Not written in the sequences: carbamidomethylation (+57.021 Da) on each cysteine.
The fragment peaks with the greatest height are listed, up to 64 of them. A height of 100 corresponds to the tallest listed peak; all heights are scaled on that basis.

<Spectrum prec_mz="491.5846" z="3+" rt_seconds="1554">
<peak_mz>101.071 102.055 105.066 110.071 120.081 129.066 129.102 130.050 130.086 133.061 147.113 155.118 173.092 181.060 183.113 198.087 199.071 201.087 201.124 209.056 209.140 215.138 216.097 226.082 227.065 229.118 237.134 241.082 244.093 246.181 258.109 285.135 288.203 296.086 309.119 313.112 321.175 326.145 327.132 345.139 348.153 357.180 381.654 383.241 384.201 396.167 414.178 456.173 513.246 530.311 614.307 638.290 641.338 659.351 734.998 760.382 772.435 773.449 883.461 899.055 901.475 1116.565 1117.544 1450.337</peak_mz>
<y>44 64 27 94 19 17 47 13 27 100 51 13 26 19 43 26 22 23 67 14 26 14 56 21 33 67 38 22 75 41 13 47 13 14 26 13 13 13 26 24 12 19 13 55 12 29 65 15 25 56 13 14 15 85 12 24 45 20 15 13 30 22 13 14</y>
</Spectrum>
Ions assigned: 147.113 y1 +K | 246.181 y2 +V | 383.241 y3 +H | 530.311 y4 +F | 659.351 y5 +E | 772.435 y6 +I | 901.475 y7 +E | 1116.565 y9 +SQ | 229.118 b2 +ID | 357.180 b3 +Q | 129.102 y1-H2O | 130.086 y1-NH3 | 641.338 y5-H2O | 321.175 y5-H2O^2+ | 883.461 y7-H2O | 614.307 y10-NH3^2+ | 201.124 a2 | 327.132 SQE-H2O internal | 345.139 SQE internal | 384.201 FHV internal | 396.167 EFH-H2O internal | 414.178 EFH internal | 513.246 EFHV internal | 101.071 immonium Q | 102.055 immonium E | 110.071 immonium H | 120.081 immonium F
ID: IDQSQEIEFHVK, probability 99%
Mass error: +0.9 ppm | Matched intensity: 54% | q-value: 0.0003 | Taxon: Salmo salar | Residues whose order the peaks leave open: I1-D2, S4-Q5

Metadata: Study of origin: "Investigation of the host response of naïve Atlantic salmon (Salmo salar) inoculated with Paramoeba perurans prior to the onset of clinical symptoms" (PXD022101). The biological material was derived from Salmo salar. Proteins were subjected to digestion with trypsin. Fragment spectra were generated by HCD and measured on Q Exactive.